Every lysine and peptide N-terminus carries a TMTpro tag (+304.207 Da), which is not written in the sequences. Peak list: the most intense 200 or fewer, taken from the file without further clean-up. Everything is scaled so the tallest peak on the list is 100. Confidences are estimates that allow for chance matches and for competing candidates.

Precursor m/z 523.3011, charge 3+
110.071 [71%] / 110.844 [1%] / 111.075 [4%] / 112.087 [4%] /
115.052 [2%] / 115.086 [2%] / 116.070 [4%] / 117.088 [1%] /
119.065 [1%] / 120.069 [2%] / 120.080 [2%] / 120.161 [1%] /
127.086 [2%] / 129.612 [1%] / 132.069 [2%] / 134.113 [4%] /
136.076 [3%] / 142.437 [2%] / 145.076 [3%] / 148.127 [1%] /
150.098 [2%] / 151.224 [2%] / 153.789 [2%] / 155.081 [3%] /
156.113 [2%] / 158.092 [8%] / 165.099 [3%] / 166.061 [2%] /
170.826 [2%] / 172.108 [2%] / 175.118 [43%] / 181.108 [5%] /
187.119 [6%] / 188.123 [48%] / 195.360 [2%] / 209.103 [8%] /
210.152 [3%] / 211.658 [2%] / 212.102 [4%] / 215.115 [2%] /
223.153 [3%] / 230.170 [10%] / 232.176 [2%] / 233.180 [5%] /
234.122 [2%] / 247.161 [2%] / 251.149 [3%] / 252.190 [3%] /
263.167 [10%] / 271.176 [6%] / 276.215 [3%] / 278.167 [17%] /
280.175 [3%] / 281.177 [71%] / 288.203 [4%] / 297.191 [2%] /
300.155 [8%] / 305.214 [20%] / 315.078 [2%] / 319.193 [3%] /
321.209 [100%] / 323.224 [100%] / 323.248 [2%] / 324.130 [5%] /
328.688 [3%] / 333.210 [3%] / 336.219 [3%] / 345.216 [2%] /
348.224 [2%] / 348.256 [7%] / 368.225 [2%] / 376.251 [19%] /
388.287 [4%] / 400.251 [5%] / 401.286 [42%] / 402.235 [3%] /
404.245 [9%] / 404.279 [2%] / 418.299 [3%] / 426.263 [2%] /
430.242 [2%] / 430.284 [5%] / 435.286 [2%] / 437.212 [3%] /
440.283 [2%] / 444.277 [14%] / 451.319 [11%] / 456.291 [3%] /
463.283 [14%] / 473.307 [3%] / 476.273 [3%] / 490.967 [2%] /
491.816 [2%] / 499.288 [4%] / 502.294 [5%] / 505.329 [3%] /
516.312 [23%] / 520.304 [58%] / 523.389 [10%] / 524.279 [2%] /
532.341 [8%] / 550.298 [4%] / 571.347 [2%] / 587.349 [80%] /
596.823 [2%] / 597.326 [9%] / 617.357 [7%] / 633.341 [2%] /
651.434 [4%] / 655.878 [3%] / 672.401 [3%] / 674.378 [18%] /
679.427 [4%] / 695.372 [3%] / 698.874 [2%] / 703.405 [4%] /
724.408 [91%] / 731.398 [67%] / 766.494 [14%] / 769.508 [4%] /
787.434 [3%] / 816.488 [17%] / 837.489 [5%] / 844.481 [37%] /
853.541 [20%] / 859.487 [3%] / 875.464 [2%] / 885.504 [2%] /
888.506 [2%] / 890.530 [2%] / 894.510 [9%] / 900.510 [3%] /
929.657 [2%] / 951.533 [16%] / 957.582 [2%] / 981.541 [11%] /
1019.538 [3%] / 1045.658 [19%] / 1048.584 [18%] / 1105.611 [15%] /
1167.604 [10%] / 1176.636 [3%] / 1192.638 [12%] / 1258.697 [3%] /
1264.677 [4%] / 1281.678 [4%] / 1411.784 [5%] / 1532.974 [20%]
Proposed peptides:
#1 ASGPGGLHADLLR, 99%
Modified residues: only the fixed ones
Mass error: +0.8 ppm
Source protein: Succinate-semialdehyde dehydrogenase, mitochondrial (Aldh5a1, Q8BWF0)
Protein's organism: Mus musculus
Order taken from the database: none
Interpreted peaks:
- H immonium, 110.071
- H immonium iso1, 111.075
- R-NH3 immonium, 112.087
- internal GP-CO, 127.086
- internal GP, 155.081
- y(1)-NH3, 158.092
- y(1), 175.118
- internal HA-CO, 181.108
- internal HA, 209.103
- internal GPG, 212.102
- internal LH-CO, 223.153
- internal LH, 251.149
- y(2)-NH3, 271.176
- y(2), 288.203
- internal ADL, 300.155
- tag ion, 305.214
- internal HAD, 324.130
- a(1), 348.256
- b(1), 376.251
- y(3), 401.286
- a(2), 435.286
- internal LHAD, 437.212
- b(2), 463.283
- y(9) 2+, 476.273
- y(4)-NH3, 499.288
- b(3)-H2O, 502.294
- y(4), 516.312
- b(3), 520.304
- y(5), 587.349
- y(12) 2+, 596.823
- b(4), 617.357
- b(5), 674.378
- a(6), 703.405
- y(6), 724.408
- b(6), 731.398
- a(7), 816.488
- y(7), 837.489
- b(7), 844.481
- y(8), 894.510
- y(9), 951.533
- b(8), 981.541
- y(10), 1048.584
- y(11), 1105.611
- b(10), 1167.604
- y(12), 1192.638

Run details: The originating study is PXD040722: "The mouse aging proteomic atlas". Material from Mus musculus was analysed. Sample conditions: strain: C57BL/6J; genotype: wild type; mixed in run: ages 6, 15, 24 and 30 months. The digesting enzyme was trypsin. Data were collected on Orbitrap Fusion Lumos.